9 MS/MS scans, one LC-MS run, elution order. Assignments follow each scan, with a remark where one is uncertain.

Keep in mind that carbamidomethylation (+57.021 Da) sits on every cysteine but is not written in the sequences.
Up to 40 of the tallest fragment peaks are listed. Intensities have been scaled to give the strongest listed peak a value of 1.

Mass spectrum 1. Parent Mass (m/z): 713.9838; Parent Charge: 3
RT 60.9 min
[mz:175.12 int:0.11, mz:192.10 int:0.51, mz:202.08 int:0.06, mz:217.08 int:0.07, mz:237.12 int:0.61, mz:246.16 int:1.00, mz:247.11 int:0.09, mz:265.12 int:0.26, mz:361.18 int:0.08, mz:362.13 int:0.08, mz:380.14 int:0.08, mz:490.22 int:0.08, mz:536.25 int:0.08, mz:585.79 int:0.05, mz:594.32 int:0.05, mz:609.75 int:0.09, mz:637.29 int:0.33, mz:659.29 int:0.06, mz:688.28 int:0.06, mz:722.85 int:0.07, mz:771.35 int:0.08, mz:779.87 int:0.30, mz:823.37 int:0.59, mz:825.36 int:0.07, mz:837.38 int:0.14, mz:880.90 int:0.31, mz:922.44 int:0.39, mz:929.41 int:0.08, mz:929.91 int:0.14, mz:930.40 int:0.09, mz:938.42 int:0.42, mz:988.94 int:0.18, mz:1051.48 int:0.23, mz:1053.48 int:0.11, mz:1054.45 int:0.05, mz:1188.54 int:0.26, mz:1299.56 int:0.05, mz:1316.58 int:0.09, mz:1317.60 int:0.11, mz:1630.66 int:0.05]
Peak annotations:
| m/z | ion |
|---|---|
| 175.12 | y1 +R |
| 246.16 | y2 +A |
| 361.18 | y3 +D |
| 490.22 | y4 +E |
| 637.29 | y5 +F |
| 823.37 | y6 +W |
| 922.44 | y7 +V |
| 1051.48 | y8 +E |
| 1188.54 | y9 +H |
| 722.85 | y11^2 +KQ |
| 779.87 | y12^2 +N |
| 837.38 | y13^2 +N[Deamidated] |
| 880.90 | y14^2 +S |
| 938.42 | y15^2 +D |
| 988.94 | y16^2 +T |
| 265.12 | b2 +YT |
| 380.14 | b3 +D |
| 609.75 | b10^2 |
| 659.29 | b11^2 +V |
| 929.41 | y15-H2O^2 |
| 929.91 | y15-NH3^2 |
| 247.11 | b2-H2O |
| 362.13 | b3-H2O |
| 1299.56 | b11-H2O |
| 237.12 | a2 |
| 217.08 | TD internal |
Likeliest peptide: YTDSN[Deamidated]NKQHEVWFEDAR
Conf.: 95%
Alternatives: none in contention

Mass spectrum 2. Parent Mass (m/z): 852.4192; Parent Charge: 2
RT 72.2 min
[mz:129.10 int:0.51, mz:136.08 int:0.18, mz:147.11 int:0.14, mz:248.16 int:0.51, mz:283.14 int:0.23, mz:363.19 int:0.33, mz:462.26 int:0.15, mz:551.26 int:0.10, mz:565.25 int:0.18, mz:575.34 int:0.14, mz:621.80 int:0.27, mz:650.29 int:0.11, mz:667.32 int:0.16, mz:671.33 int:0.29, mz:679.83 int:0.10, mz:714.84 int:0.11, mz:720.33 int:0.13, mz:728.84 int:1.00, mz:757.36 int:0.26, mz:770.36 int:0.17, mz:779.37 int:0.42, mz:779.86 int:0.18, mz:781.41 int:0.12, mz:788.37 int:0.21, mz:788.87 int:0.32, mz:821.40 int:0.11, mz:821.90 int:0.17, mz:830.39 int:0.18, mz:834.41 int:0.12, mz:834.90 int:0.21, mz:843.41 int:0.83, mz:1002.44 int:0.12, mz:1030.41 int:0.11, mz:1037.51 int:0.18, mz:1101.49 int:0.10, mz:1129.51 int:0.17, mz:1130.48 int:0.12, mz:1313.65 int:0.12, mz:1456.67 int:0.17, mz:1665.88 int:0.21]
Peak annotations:
| m/z | ion |
|---|---|
| 147.11 | y1 +K |
| 248.16 | y2 +T |
| 363.19 | y3 +D |
| 462.26 | y4 +V |
| 575.34 | y5 +L |
| 1037.51 | y9 |
| 667.32 | b5 |
| 1030.41 | b8 +PD[Cation:Ca]L |
| 1129.51 | b9 +V |
| 565.25 | b9^2 |
| 621.80 | b10^2 +L |
| 671.33 | b11^2 +V |
| 1456.67 | b12 +D |
| 728.84 | b12^2 |
| 779.37 | b13^2 +T |
| 129.10 | y1-H2O |
| 650.29 | b5-NH3 |
| 720.33 | b12-NH3^2 |
| 770.36 | b13-H2O^2 |
| 283.14 | a2 |
| 1002.44 | a8 |
| 843.41 | parent-H2O^2 |
| 136.08 | Y immonium |
Likeliest peptide: FYNKNPDLVLVDTK + a calcium ion in place of two protons (+37.947 Da) (site open)
Conf.: 90%
Alternatives: none in contention

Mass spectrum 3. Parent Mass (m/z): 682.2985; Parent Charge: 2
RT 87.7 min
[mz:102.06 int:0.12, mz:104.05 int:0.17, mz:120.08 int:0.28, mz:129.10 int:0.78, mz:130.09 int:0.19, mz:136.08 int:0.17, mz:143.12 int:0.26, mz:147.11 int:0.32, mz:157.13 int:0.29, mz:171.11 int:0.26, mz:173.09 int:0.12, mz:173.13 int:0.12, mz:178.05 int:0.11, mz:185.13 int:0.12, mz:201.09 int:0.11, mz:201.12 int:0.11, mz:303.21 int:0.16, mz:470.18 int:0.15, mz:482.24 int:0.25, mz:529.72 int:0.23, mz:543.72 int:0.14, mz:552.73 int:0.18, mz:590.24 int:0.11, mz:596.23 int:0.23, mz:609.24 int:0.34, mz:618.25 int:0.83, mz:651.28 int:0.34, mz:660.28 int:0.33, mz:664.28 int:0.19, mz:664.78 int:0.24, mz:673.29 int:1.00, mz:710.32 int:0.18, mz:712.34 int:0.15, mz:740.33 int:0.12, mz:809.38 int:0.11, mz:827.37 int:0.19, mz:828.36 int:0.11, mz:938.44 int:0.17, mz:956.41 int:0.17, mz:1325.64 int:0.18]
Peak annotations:
| m/z | ion |
|---|---|
| 147.11 | y1 +K |
| 482.24 | y4 +GFM |
| 590.24 | y10^2 |
| 185.13 | b2 +AL |
| 129.10 | y1-H2O |
| 130.09 | y1-NH3 |
| 157.13 | a2 |
| 673.29 | parent-H2O^2 |
| 104.05 | M immonium |
| 120.08 | F immonium |
Likeliest peptide: ALSLNETDGFMK plus a calcium ion in place of two protons (+37.947 Da), site not determined
Conf.: 40%
Alternatives: none in contention

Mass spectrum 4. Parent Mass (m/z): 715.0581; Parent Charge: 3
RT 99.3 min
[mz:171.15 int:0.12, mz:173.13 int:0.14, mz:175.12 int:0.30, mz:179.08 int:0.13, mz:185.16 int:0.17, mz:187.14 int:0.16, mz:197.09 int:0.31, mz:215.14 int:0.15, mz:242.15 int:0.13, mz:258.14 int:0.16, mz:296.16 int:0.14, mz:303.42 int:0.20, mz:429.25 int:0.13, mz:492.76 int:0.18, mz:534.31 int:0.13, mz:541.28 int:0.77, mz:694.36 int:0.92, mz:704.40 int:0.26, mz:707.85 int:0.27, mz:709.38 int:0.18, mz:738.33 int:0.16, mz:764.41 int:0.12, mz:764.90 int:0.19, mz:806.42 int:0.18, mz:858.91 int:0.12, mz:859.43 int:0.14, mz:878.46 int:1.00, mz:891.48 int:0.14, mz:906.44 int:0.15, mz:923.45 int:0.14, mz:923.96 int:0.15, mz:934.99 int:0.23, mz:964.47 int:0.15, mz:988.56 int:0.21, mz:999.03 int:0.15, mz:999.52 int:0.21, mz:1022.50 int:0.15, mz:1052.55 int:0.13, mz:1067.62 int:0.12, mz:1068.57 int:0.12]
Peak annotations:
| m/z | ion |
|---|---|
| 541.28 | b8^2 |
| 707.85 | b11^2 +GIY |
| 764.41 | b12^2 +I |
| 878.46 | b14^2 +ID |
| 934.99 | b15^2 +L |
| 999.03 | b16^2 +Q |
| 258.14 | y2-NH3 |
| 988.56 | y8-NH3 |
| 709.38 | parent-NH3^3 |
| 764.90 | b12^2 M+1 |
| 999.52 | b16^2 M+1 |
Likeliest peptide: RYIFTERN[Deamidated]GIYIIDLQK
Conf.: 55%
Alternatives: none in contention

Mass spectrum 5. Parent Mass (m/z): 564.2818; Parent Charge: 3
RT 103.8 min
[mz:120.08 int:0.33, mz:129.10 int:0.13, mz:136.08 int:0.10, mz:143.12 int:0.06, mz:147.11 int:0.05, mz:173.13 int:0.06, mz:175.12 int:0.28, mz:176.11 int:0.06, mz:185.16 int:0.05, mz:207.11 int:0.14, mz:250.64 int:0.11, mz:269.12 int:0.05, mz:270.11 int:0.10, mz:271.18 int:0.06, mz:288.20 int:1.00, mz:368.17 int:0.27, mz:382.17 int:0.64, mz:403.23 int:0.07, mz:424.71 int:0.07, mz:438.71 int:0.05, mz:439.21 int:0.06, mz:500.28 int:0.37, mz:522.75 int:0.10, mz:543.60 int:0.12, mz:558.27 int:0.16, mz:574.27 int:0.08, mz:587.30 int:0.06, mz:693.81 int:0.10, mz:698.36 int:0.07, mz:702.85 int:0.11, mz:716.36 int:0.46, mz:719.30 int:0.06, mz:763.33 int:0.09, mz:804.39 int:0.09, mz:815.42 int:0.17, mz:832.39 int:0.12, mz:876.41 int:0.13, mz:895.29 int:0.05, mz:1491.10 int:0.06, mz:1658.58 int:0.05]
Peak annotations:
| m/z | ion |
|---|---|
| 175.12 | y1 +R |
| 288.20 | y2 +I |
| 403.23 | y3 +D |
| 500.28 | y4 +P |
| 250.64 | y4^2 |
| 716.36 | y6 +SE |
| 815.42 | y7 +V |
| 702.85 | y12^2 |
| 763.33 | b7 |
| 876.41 | b8 +I |
| 271.18 | y2-NH3 |
| 698.36 | y6-H2O |
| 269.12 | b3-H2O |
| 270.11 | b3-NH3 |
| 558.27 | parent-H2O^3 |
Likeliest peptide: QGTPLVEIVSEPDIR plus a calcium ion in place of two protons (+37.947 Da), site not determined
Conf.: 90%
Alternatives: none in contention

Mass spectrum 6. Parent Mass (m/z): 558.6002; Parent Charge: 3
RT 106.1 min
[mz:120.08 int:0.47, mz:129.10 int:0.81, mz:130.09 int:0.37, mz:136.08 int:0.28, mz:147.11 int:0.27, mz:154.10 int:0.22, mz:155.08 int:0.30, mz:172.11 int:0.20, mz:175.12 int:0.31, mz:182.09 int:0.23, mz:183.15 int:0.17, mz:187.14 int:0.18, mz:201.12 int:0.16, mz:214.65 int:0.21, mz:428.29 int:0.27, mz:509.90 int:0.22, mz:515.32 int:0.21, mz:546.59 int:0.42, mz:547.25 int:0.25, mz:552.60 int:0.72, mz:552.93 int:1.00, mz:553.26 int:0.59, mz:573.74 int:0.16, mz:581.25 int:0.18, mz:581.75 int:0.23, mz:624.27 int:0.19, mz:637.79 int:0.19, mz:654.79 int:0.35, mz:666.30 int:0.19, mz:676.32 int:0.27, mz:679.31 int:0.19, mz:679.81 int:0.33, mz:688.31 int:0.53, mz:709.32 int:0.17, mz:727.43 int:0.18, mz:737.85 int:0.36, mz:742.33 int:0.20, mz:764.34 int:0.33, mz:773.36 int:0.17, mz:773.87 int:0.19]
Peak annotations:
| m/z | ion |
|---|---|
| 147.11 | y1 +K |
| 581.25 | y9^2 |
| 637.79 | y10^2 +I |
| 688.31 | y11^2 +T |
| 737.85 | y12^2 +V |
| 773.36 | y13^2 +A |
| 129.10 | y1-H2O |
| 130.09 | y1-NH3 |
| 679.31 | y11-H2O^2 |
| 679.81 | y11-NH3^2 |
| 182.09 | b2-H2O |
| 172.11 | a2 |
| 552.60 | parent-H2O^3 |
| 552.93 | parent-NH3^3 |
| 201.12 | VT internal |
| 120.08 | F immonium |
| 581.75 | y9^2 M+1 |
Likeliest peptide: QAVTIIEEQFQAMK, carrying a calcium ion in place of two protons (+37.947 Da) at an undetermined site
Conf.: 40%
Alternatives: none in contention

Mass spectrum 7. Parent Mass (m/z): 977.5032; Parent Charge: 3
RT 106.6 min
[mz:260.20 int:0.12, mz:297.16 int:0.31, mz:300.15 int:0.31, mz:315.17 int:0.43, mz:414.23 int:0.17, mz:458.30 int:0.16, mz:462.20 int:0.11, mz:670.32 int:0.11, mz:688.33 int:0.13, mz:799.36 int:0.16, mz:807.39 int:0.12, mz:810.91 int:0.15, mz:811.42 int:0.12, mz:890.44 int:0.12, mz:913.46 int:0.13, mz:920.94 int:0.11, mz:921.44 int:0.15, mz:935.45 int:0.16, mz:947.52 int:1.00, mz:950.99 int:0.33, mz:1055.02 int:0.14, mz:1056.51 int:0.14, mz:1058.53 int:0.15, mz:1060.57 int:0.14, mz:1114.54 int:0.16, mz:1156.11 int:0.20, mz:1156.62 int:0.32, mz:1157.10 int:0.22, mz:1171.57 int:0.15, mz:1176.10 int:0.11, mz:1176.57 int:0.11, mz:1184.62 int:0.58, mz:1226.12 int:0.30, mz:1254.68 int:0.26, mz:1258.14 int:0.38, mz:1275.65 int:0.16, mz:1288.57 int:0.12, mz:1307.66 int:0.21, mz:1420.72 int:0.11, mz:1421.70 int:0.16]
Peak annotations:
| m/z | ion |
|---|---|
| 260.20 | y2 +IK |
| 947.52 | y8 |
| 1254.68 | y11 +GHL |
| 950.99 | y16^2 |
| 1156.11 | y20^2 |
| 1184.62 | y21^2 +G |
| 1258.14 | y22^2 +M[Oxidation] |
| 1307.66 | y23^2 +V |
| 315.17 | b3 +VSQ |
| 414.23 | b4 +V |
| 1176.10 | y21-NH3^2 |
| 297.16 | b3-H2O |
| 462.20 | SQVM[Oxidation] internal |
| 688.33 | PEIYNA internal |
| 1156.62 | y20^2 M+1 |
Likeliest peptide: VSQVM[Oxidation]GPVVDVRFEDGHLPEIYNAIK at M+2
Conf.: 90%
Alternatives: none in contention

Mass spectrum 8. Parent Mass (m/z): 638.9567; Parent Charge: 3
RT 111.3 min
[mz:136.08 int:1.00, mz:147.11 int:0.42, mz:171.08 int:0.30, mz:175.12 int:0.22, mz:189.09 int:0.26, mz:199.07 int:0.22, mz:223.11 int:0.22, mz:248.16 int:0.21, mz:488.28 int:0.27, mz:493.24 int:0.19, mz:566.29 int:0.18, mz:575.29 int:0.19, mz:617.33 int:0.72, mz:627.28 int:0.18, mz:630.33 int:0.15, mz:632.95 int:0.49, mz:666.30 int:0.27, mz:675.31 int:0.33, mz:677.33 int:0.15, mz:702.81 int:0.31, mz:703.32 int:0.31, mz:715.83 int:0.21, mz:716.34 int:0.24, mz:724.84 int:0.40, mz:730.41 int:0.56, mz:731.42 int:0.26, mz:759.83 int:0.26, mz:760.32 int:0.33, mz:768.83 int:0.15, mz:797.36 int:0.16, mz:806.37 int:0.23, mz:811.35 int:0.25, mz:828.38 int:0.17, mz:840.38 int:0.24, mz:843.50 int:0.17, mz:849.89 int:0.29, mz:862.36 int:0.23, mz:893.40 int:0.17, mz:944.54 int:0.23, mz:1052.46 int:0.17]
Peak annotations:
| m/z | ion |
|---|---|
| 147.11 | y1 +K |
| 248.16 | y2 +T |
| 493.24 | y5 +GGM |
| 675.31 | y13^2 |
| 724.84 | y14^2 +V |
| 806.37 | y15^2 +Y |
| 849.89 | y16^2 +S |
| 893.40 | y17^2 +S |
| 666.30 | y13-H2O^2 |
| 715.83 | y14-H2O^2 |
| 716.34 | y14-NH3^2 |
| 797.36 | y15-H2O^2 |
| 199.07 | b2-H2O |
| 189.09 | a2 |
| 632.95 | parent-H2O^3 |
| 136.08 | Y immonium |
Likeliest peptide: ESSYVTGITLFADGGMTK with a potassium ion in place of a proton (+37.956 Da) (unlocalised)
Conf.: 40%
Alternatives: none in contention

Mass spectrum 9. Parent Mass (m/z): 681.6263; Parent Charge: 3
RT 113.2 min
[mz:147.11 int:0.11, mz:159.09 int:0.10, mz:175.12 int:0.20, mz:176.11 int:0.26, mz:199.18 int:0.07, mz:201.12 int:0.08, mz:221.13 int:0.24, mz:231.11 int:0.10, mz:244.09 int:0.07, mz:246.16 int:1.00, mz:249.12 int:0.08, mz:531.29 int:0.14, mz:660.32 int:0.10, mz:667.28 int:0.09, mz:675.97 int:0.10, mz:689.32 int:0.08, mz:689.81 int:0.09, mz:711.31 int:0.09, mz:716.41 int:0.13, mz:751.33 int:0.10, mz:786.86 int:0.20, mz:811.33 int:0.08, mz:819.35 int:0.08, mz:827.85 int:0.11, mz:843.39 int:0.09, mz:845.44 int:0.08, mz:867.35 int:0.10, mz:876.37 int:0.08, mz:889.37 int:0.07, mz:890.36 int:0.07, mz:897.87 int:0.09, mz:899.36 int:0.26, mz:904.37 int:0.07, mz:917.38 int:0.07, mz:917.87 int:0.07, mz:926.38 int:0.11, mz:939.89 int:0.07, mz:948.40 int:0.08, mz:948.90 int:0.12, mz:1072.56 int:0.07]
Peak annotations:
| m/z | ion |
|---|---|
| 175.12 | y1 +R |
| 246.16 | y2 +A |
| 531.29 | y5 +GLD |
| 660.32 | y6 +E |
| 897.87 | y15^2 |
| 948.40 | y16^2 +T |
| 249.12 | b2 +FT |
| 889.37 | y15-NH3^2 |
| 939.89 | y16-NH3^2 |
| 231.11 | b2-H2O |
| 221.13 | a2 |
| 948.90 | y16^2 M+1 |
Likeliest peptide: FTEEDFNTFTIEGLDAR with a calcium ion in place of two protons (+37.947 Da) (unlocalised)
Conf.: 40%
Alternatives: none in contention

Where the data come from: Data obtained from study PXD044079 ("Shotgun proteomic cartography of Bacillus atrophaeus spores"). The specimen is from Bacillus atrophaeus ATCC 9372. Sample details: strain: ATCC 9372; material: spores; extract: SDS-PAGE single band, trypsin digest. enzyme=trypsin. The data come from Q Exactive HF.